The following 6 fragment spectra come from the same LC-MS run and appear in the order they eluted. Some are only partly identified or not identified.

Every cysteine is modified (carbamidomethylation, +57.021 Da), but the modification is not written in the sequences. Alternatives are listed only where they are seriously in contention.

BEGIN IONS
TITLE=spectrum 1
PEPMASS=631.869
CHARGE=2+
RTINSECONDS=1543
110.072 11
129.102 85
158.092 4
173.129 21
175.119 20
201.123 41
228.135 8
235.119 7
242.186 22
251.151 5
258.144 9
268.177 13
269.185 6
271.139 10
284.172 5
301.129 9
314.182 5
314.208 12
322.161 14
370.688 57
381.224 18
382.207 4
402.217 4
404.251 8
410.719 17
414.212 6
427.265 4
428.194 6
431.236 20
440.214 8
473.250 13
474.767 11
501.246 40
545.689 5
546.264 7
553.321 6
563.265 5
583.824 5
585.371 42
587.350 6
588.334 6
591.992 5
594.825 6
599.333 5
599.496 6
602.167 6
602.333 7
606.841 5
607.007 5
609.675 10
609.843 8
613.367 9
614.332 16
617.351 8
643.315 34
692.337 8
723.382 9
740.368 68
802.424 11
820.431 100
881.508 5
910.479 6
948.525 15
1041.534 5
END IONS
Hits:
1. SLIKPPSSAPHK as its M+1 isotope (confidence 0.99)
Mods: none
Chemical formula: C57H96N16O16
Share of listed intensity explained: 38%
From protein: ornithine carbamoyltransferase (A0A0F7SHH6)
Neutral mass: 1261.723 Da (M+1 peak)
Labelled peaks: 110.07 Imm-H; 129.10 y1-18; 173.13 a2; 201.12 b2; 284.17 y2; 314.21 b3; 381.22 y3; 410.72 y8(2+); 440.21 internal PPSSA; 474.77 y9(2+); 723.38 y7; 802.42 y8-18; 820.43 y8; 881.51 b9; 948.53 y9

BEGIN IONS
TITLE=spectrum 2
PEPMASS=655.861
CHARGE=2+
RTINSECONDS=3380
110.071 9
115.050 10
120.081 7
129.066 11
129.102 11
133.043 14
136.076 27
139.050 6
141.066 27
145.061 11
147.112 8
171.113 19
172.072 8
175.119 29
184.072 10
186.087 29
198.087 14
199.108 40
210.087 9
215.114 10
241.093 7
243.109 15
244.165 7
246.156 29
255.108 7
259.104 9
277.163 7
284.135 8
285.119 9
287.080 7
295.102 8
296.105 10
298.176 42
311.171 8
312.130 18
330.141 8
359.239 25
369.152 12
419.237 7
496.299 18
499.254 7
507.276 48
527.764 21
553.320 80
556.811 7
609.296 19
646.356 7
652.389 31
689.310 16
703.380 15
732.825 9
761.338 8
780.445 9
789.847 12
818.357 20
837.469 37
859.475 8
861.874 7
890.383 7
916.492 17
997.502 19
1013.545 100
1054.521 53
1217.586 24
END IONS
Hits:
1. TPVPGGVGPMTVAK (confidence 0.99)
Mods: none
Chemical formula: C58H99N15O17S
Share of listed intensity explained: 29%
From protein: C-1-tetrahydrofolate synthase, cytoplasmic (A0A0F7SN47)
Neutral mass: 1309.707 Da
Cleavage: one end was not made by the enzyme
Labelled peaks: 129.10 y1-18; 147.11 y1; 171.11 a2; 199.11 b2; 298.18 b3; 311.17 internal VPGG; 507.28 y11(2+); 556.81 y12(2+); 646.36 y6; 703.38 y7; 859.48 y9; 916.49 y10; 1013.55 y11

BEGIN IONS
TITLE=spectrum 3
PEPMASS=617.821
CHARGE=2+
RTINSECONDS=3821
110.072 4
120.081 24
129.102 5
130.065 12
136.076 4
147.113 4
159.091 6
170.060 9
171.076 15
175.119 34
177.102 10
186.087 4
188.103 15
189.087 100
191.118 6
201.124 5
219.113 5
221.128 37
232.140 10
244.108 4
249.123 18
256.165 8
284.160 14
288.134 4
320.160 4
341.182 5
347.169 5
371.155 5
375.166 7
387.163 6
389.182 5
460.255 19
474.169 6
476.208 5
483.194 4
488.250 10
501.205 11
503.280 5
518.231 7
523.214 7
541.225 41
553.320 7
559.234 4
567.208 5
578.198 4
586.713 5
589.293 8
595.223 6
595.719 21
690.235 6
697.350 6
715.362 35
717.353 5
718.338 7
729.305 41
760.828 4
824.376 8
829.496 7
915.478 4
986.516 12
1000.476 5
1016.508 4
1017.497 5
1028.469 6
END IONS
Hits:
1. TFASLPN[Deamidated]GIGEK (confidence 0.70)
2. something unlisted (confidence 0.30)
Neutral mass: 1233.627 Da
Labelled peaks: 120.08 Imm-F; 129.10 y1-18; 147.11 y1; 221.13 a2; 249.12 b2; 320.16 b3; 389.18 b4-18; 503.28 y5; 697.35 y7-18; 715.36 y7; 915.48 y9; 986.52 y10

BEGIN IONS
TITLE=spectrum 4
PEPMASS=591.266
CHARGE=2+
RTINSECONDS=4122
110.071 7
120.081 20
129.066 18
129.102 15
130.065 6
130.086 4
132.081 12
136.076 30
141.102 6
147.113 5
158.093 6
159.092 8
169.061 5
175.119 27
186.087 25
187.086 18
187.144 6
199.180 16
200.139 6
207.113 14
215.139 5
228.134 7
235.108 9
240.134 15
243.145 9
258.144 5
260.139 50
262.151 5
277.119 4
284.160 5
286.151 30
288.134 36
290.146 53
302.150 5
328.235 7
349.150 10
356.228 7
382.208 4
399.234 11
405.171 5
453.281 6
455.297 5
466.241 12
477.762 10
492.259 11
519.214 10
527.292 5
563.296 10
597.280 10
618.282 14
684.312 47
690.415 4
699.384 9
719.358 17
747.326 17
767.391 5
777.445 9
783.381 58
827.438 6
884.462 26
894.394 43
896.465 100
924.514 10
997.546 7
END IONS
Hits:
1. TWFEVNN[Deamidated]DR (confidence 0.99)
Mods: deamidation on N7
Chemical formula: C52H72N14O18
Share of listed intensity explained: 29%
From protein: Nuclear segregation protein Bfr1 (A0A0F7SQN1)
Neutral mass: 1180.517 Da
Labelled peaks: 120.08 Imm-F; 158.09 y1-17; 159.09 Imm-W; 175.12 y1; 260.14 a2; 288.13 b2; 290.15 y2; 405.17 y3; 519.21 y4; 618.28 y5; 747.33 y6; 894.39 y7

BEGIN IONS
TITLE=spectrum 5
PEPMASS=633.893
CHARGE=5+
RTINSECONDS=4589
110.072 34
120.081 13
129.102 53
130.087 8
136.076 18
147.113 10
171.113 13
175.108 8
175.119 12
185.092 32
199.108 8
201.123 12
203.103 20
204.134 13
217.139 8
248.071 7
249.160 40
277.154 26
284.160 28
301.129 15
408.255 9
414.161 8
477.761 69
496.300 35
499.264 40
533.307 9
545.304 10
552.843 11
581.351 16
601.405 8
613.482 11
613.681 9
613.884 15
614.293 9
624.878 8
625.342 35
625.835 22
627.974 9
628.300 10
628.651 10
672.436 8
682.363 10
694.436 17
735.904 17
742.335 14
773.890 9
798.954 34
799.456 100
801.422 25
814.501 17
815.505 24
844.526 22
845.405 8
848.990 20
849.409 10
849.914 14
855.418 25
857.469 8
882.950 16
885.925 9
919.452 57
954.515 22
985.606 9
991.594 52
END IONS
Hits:
1. TPSCWGEDIHVGQPMDKNDPAFHELQR as its M+1 isotope (confidence 0.90)
Mods: only the fixed ones
Chemical formula: C136H202N40O44S2
Share of listed intensity explained: 16%
From protein: Abc transporter (A0A0F7SPL0)
Neutral mass: 3164.429 Da (M+1 peak)
Labelled peaks: 110.07 Imm-H; 120.08 Imm-F; 171.11 a2; 175.12 y1; 199.11 b2; 499.26 y8(2+); 545.30 y4; 613.48 y26(5+); 613.68 y26(5+) iso1; 613.88 y26(5+) iso2; 628.30 y16(3+); 682.36 y5; 849.41 y14(2+); 849.91 y14(2+) iso1

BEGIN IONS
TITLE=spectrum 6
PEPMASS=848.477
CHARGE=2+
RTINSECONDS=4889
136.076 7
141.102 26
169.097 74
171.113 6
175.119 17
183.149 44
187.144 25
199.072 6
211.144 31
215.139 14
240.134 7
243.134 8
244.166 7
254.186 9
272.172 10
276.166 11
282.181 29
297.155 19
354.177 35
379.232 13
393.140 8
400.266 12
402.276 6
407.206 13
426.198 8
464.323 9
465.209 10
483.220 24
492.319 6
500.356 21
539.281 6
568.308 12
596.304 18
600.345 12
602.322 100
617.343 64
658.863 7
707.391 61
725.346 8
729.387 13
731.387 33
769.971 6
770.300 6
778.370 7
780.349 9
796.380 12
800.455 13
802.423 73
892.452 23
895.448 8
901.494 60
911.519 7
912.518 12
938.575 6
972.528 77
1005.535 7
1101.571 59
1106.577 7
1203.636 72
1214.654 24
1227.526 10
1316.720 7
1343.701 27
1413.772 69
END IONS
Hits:
1. APIPLPTLYEAEKPR as its M+1 isotope (confidence 0.99)
Mods: none
Chemical formula: C79H127N19O22
Share of listed intensity explained: 40%
From protein: 60S ribosomal protein L13 (A0A0F7SPD5)
Neutral mass: 1694.939 Da (M+1 peak)
Labelled peaks: 136.08 Imm-Y; 141.10 a2; 169.10 b2; 175.12 y1; 254.19 a3; 272.17 y2; 282.18 b3; 379.23 b4; 400.27 y3; 464.32 a5; 492.32 b5; 600.35 y5; 602.32 y10(2+); 658.86 y11(2+); 707.39 y12(2+); 729.39 y6; 892.45 y7; 1005.54 y8; 1106.58 y9; 1203.64 y10; 1316.72 y11; 1413.77 y12

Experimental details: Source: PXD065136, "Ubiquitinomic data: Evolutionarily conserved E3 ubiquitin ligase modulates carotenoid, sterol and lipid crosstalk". The biological source of the sample is Phaffia rhodozyma. Sample details: strain: CBS 6938; genotype: wild type; material: cells; time: 12 h culture; extract: K-ε-GG ubiquitin remnant peptide enrichment. The digest was prepared with trypsin. Fragment spectra were generated by HCD and measured on Q Exactive HF-X.